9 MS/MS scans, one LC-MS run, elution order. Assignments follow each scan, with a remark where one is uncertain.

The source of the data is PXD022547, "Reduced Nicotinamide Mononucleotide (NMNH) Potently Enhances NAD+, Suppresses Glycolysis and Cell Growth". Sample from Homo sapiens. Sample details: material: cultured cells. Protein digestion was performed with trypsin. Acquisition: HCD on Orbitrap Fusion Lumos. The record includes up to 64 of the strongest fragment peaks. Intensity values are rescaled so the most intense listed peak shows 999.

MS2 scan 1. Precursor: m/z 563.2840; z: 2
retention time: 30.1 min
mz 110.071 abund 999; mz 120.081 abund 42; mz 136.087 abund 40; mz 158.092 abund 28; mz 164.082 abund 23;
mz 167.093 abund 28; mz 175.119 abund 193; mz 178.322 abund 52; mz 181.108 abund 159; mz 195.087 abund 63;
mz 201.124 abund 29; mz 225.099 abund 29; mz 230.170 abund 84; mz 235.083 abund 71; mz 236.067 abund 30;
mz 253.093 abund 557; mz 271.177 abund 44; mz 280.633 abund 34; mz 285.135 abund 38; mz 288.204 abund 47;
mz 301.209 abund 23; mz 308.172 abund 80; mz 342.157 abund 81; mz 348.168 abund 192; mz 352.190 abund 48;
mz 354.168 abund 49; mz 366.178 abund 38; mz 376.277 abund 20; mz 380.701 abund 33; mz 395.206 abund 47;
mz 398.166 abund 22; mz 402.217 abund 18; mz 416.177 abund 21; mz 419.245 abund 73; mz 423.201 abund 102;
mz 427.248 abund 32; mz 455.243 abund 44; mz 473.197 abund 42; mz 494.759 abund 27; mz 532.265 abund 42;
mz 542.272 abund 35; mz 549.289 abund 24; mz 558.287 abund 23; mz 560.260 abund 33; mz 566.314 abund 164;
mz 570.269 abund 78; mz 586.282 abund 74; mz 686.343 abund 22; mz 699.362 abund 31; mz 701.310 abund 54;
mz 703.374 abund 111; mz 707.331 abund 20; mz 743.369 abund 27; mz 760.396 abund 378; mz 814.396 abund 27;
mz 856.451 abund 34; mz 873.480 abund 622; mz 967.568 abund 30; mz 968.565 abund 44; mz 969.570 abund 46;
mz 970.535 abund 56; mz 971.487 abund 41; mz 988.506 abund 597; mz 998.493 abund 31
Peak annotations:
mz,ion
175.119,y1
288.204,y2
419.245,y3
566.314,y4
703.374,y5
352.190,y5^2
760.396,y6
380.701,y6^2
873.480,y7
988.506,y8
494.759,y8^2
253.093,b2
366.178,b3
423.201,b4
560.260,b5
280.633,b5^2
707.331,b6
354.168,b6^2
158.092,y1-NH3
271.177,y2-NH3
402.217,y3-NH3
549.289,y4-NH3
686.343,y5-NH3
743.369,y6-NH3
856.451,y7-NH3
971.487,y8-NH3
235.083,b2-H2O
348.168,b3-H2O
225.099,a2
395.206,a4
532.265,a5
167.093,int(GH-CO)
195.087,int(GH)
285.135,int(HF)
308.172,int(LGH)
342.157,int(GHF)
416.177,int(HFM)
455.243,int(LGHF)
473.197,int(GHFM)
110.071,imm H
120.081,imm F
Peptide matches:
1) HDLGHFMLR 0.99
Observed mass: 1124.553 Da

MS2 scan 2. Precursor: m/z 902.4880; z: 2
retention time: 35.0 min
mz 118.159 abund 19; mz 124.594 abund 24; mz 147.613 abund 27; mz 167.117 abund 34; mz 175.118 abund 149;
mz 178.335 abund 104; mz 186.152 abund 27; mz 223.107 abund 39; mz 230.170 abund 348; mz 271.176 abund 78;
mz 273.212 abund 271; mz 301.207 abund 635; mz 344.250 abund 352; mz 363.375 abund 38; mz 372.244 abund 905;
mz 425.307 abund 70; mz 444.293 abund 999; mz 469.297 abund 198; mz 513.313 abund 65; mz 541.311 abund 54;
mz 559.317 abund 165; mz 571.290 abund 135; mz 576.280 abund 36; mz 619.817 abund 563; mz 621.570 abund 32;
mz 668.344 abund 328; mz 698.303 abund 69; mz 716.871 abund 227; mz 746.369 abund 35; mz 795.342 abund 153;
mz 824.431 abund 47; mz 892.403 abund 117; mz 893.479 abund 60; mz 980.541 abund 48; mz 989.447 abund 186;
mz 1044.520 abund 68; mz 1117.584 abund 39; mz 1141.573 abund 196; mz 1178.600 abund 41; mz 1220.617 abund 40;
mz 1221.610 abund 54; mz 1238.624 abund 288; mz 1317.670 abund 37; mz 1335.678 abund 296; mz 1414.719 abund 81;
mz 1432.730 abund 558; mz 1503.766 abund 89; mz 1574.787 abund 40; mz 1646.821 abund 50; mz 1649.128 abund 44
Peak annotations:
mz,ion
175.118,y1
444.293,y4
559.317,y5
824.431,y7
1044.520,y9
1141.573,y10
571.290,y10^2
1238.624,y11
619.817,y11^2
1335.678,y12
668.344,y12^2
1432.730,y13
716.871,y13^2
1503.766,y14
301.207,b1
372.244,b2
469.297,b3
980.541,b8
271.176,y2-NH3
1221.610,y11-NH3
273.212,a1
344.250,a2
893.479,parent-H2O^2
230.170,whole tag
Peptide matches:
1) [+229.1629]-AAPPPPGYHQN[+0.9840]GVIR 0.99
Observed mass: 1802.961 Da

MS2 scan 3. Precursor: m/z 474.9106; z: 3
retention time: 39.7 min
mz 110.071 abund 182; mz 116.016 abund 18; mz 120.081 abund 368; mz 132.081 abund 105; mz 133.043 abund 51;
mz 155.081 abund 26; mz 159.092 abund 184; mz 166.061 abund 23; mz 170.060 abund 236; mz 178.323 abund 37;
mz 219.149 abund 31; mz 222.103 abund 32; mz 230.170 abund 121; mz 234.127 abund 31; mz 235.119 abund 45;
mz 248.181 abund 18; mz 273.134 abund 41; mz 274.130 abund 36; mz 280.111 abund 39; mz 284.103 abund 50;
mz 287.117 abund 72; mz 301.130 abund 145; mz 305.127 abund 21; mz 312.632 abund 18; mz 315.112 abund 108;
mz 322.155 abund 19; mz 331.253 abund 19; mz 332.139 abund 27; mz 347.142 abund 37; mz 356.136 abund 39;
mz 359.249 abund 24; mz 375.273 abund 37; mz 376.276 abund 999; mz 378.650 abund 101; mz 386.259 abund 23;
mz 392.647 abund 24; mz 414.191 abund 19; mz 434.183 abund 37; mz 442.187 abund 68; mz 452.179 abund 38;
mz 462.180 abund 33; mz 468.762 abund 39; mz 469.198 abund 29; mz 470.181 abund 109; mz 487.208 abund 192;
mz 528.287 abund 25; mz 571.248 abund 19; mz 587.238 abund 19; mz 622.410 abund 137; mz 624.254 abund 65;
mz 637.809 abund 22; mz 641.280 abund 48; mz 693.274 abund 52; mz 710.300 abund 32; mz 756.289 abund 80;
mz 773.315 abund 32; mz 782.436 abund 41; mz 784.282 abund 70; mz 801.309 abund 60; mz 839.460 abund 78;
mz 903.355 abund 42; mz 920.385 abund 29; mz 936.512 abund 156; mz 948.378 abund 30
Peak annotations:
mz,ion
376.276,y1
622.410,y3
782.436,y4
839.460,y5
936.512,y6
468.762,y6^2
487.208,b3
641.280,b5
801.309,b6
948.378,b7
359.249,y1-NH3
332.139,b2-H2O
469.198,b3-H2O
322.155,a2
773.315,a6
920.385,a7
155.081,int(PG)
235.119,int(HP)
273.134,int(YH-CO)
301.130,int(YH)
315.112,int(PGC[+57.0215])
462.180,int(PGC[+57.0215]F)
110.071,imm H
120.081,imm F
133.043,imm C(cam)
159.092,imm W
230.170,whole tag
Peptide matches:
1) WYHPGC[+57.0215]FVK[+229.1629] 0.99
Observed mass: 1421.710 Da

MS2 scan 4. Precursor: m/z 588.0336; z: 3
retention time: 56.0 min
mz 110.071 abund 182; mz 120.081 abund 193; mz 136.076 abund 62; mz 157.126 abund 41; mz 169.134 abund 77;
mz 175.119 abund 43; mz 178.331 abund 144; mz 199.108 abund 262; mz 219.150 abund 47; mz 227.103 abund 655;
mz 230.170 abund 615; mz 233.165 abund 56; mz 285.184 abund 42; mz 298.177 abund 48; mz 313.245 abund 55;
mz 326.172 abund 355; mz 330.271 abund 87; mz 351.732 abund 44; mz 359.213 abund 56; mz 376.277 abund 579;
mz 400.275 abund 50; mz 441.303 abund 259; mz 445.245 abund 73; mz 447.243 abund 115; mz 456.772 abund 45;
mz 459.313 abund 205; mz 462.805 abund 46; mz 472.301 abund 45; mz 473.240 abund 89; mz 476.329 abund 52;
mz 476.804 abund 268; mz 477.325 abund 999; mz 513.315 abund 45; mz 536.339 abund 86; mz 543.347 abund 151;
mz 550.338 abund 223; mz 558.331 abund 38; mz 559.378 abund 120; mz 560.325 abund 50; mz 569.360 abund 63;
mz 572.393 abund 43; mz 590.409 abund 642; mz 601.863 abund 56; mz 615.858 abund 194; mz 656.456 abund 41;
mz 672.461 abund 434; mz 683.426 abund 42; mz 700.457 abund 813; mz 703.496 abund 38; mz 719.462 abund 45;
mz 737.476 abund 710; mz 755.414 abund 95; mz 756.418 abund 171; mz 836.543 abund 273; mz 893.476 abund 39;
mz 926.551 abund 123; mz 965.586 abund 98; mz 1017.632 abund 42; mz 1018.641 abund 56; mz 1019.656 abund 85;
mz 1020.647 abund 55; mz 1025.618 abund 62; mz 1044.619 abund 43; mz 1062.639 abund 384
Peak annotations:
mz,ion
376.277,y1
477.325,y2
590.409,y3
737.476,y4
836.543,y5
965.586,y6
1062.639,y7
459.313,b2
700.457,b4
926.551,b6
1025.618,b7
513.315,b7^2
572.393,y3-H2O
719.462,y4-H2O
441.303,b2-H2O
569.360,b3-H2O
285.184,b3-H2O^2
683.426,b4-NH3
330.271,a1
559.378,a3
672.461,a4
199.108,int(PE-CO)
227.103,int(PE)
326.172,int(PEV)
473.240,int(PEVF)
120.081,imm F
230.170,whole tag
Peptide matches:
1) K[+229.1629]TQIPEVFLTK[+229.1629] 0.50
2) [+229.1629]-KTQIPEVFLTK[+229.1629] 0.45
The fragments leave the site open.
Observed mass: 1761.079 Da

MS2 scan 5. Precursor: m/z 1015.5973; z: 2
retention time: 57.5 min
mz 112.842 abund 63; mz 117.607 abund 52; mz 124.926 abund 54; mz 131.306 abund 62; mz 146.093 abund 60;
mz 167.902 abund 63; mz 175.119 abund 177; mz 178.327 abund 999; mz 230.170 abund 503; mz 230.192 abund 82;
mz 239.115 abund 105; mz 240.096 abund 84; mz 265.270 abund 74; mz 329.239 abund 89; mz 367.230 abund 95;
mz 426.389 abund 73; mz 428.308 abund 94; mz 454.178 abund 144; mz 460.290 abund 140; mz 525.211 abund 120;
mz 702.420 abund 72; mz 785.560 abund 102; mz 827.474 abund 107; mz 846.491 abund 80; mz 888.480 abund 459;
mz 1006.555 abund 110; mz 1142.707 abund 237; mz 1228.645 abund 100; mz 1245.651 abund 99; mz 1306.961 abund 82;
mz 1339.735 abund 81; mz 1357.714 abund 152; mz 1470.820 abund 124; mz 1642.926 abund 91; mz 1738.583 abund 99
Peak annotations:
mz,ion
175.119,y1
460.290,y4
702.420,y6
888.480,y8
1245.651,y11
329.239,b1
428.308,b2
785.560,b3
1142.707,b6
827.474,b11-H2O^2
230.170,whole tag
Peptide matches:
1) [+229.1629]-VVK[+229.1629]LEN[+0.9840]GEIETIAR 0.90
Observed mass: 2029.180 Da

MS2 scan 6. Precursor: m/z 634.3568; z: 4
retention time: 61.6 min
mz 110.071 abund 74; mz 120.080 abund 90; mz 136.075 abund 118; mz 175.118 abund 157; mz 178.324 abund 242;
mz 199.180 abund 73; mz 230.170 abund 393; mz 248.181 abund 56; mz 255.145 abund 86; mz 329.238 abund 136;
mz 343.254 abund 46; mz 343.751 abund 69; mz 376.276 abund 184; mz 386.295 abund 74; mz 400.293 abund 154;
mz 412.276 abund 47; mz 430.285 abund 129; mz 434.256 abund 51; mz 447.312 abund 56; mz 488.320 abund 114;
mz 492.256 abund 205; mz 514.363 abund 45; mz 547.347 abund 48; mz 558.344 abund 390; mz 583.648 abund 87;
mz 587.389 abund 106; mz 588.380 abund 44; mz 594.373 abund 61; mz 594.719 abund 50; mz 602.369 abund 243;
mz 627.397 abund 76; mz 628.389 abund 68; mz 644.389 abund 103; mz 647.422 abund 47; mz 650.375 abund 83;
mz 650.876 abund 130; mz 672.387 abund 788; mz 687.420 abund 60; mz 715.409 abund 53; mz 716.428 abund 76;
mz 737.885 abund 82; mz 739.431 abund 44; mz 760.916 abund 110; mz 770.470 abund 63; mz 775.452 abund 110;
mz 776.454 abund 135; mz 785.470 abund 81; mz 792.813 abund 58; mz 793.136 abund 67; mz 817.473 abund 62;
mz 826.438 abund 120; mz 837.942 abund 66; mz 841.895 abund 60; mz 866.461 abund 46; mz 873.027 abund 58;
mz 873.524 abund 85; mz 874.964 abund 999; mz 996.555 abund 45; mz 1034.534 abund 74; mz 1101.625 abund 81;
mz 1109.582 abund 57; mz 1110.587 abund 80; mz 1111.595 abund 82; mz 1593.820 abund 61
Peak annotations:
mz,ion
175.118,y1
488.320,y4
587.389,y5
716.428,y6
817.473,y7
1034.534,y9
760.916,y11^2
826.438,y12^2
874.964,y13^2
583.648,y13^3
329.238,b1
430.285,b2
558.344,b3
672.387,b4
785.470,b5
866.461,y13-NH3^2
412.276,b2-H2O
644.389,a4
230.170,whole tag
Peptide matches:
1) [+229.1629]-VTQNLPMK[+229.1629]EGC[+57.0215]TEVSLLR with an M+1 precursor 0.90
Observed mass: 2533.398 Da (M+1 peak)

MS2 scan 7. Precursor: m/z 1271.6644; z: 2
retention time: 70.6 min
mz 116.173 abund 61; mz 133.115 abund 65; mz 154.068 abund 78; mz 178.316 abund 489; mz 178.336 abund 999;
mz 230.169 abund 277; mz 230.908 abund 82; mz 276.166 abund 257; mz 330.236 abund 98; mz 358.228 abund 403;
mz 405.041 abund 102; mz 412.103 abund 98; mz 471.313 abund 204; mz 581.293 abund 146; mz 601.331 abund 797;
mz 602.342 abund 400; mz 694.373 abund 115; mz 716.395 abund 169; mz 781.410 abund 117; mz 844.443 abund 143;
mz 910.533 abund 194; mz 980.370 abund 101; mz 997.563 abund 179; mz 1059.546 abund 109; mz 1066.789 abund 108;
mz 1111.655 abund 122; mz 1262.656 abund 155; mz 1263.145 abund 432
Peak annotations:
mz,ion
276.166,y2
601.331,y5
910.533,y8
997.563,y9
358.228,b1
471.313,b2
716.395,b4
844.443,b5
1059.546,b7
330.236,a1
1262.656,parent-NH3^2
230.169,whole tag
Peptide matches:
1) [+229.1629]-QLMNQSQNEELSPLVPVETR with an M+1 precursor 0.99
Observed mass: 2541.314 Da (M+1 peak)

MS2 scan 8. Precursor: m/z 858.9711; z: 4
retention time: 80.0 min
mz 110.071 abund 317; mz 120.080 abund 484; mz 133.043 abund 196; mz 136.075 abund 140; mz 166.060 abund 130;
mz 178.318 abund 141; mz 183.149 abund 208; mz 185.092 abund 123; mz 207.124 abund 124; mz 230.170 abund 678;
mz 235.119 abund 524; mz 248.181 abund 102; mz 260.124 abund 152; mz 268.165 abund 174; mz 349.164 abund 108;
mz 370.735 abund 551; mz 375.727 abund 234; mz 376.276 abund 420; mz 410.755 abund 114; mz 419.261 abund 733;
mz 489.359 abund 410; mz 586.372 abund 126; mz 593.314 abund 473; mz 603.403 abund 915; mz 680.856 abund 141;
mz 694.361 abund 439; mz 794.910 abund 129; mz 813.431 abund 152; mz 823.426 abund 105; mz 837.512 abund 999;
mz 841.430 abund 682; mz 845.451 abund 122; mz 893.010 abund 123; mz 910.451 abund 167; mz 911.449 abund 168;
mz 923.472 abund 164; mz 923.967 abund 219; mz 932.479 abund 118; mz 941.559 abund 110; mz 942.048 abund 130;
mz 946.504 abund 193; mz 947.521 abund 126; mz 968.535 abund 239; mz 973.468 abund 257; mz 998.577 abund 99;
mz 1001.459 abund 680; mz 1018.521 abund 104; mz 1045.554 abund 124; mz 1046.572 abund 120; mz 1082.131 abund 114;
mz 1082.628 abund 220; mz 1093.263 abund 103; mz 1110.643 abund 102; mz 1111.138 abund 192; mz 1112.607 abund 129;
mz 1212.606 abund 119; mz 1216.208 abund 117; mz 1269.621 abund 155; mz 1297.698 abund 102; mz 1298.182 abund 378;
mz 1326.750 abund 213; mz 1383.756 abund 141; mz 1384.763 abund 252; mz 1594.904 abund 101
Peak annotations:
mz,ion
376.276,y1
489.359,y2
603.403,y3
370.735,y4^2
837.512,y5
419.261,y5^2
1082.131,y16^2
1110.643,y17^2
593.314,b3
694.361,b4
841.430,b5
1001.459,b6
586.372,y3-NH3
823.426,b5-H2O
813.431,a5
973.468,a6
207.124,int(PH-CO)
235.119,int(PH)
268.165,int(PLG)
349.164,int(PHN)
110.071,imm H
120.080,imm F
133.043,imm C(cam)
230.170,whole tag
1082.628,y16^2 iso1
1111.138,y17^2 iso1
Peptide matches:
1) [+229.1629]-TFDTFC[+57.0215]PLGPALVTK[+229.1629]DSVADPHNLK[+229.1629] with an M+2 precursor 0.99
Observed mass: 3431.855 Da (M+2 peak)

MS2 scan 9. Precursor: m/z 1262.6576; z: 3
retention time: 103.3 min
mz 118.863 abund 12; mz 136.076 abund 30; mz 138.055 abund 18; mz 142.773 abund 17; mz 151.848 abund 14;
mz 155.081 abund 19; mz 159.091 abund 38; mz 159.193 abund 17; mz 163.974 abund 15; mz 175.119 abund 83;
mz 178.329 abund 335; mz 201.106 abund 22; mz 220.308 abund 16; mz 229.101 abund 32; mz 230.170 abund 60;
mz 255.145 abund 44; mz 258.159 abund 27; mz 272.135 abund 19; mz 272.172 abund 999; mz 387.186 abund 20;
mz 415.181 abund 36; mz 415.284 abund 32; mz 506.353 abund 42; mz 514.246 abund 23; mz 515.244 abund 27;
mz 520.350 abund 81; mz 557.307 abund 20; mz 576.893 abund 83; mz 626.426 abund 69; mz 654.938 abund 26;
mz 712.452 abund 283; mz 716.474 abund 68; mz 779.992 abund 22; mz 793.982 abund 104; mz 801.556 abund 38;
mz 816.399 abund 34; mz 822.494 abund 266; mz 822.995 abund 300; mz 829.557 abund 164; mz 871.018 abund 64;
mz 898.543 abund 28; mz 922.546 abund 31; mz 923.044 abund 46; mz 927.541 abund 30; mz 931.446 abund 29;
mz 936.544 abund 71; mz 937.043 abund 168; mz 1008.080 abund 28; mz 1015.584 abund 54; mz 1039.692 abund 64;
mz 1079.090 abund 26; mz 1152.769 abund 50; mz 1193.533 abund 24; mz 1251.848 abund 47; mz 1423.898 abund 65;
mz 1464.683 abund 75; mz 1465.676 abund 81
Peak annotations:
mz,ion
175.119,y1
272.172,y2
557.307,y5
816.399,y7
1464.683,y13
716.474,b2
829.557,b3
415.284,b3^2
1039.692,b5
520.350,b5^2
1152.769,b6
576.893,b6^2
1251.848,b7
626.426,b7^2
654.938,b8^2
1423.898,b9
712.452,b9^2
793.982,b10^2
822.494,b11^2
871.018,b12^2
936.544,b13^2
255.145,y2-NH3
927.541,b13-H2O^2
801.556,a3
155.081,int(GP)
201.106,int(PM-CO)
229.101,int(PM)
387.186,int(PTST)
415.181,int(PMW)
514.246,int(PMWV)
136.076,imm Y
159.091,imm W
230.170,whole tag
822.995,b11^2 iso1
937.043,b13^2 iso1
1465.676,y13 iso1
Peptide matches:
1) [+229.1629]-EK[+229.1629]IPIIVGDYGPMWVYPTSTFDC[+57.0215]VVADPR with an M+2 precursor 0.99
Observed mass: 3784.951 Da (M+2 peak)